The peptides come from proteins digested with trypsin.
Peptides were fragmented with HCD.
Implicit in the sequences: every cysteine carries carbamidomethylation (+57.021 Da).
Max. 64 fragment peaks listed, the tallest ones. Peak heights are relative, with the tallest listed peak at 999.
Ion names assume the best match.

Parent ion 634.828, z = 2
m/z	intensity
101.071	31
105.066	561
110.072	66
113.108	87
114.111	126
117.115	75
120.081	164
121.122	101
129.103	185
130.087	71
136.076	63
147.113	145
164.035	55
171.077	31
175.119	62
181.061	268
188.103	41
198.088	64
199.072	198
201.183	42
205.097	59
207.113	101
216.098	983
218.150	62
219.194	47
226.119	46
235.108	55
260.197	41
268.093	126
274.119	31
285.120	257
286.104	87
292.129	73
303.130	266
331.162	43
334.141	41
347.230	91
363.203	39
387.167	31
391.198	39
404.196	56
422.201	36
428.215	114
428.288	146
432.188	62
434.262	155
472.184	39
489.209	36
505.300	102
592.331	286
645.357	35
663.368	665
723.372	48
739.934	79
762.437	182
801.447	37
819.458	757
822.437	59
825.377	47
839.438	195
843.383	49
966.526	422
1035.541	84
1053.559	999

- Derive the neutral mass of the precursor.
  It is 1267.641 Da, since (m/z − 1.00728) × 2 gives that value.

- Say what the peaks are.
  y1 +K = 147.11 | y2 +I = 260.20 | y3 +S = 347.23 | y4 +S = 434.26 | y5 +A = 505.30 | y6 +S = 592.33 | y7 +A = 663.37 | y8 +V = 762.44 | y9 +G = 819.46 | y10 +F = 966.53 | y11 +S = 1053.56 | b2 +SQ = 216.10 | b3 +S = 303.13 | y1-18 = 129.10 | y1-17 = 130.09 | y7-18 = 645.36 | y9-18 = 801.45 | y11-18 = 1035.54 | b2-18 = 198.09 | b2-17 = 199.07 | b3-18 = 285.12 | b3-17 = 286.10 | b4-18 = 432.19 | b5-18 = 489.21 | a2 = 188.10 | int. FG = 205.10 | int. SF-28 = 207.11 | int. SF = 235.11 | int. SFG-18 = 274.12 | int. SFG = 292.13 | int. SFGV = 391.20 | Q immonium = 101.07 | F immonium = 120.08

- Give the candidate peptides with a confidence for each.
  SQSFGVASASSIK (almost certain, 99%)

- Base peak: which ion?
  The annotation at m/z 1053.559 is y11, which stands for the last 11 residues (SFGVASASSIK), charge 1+.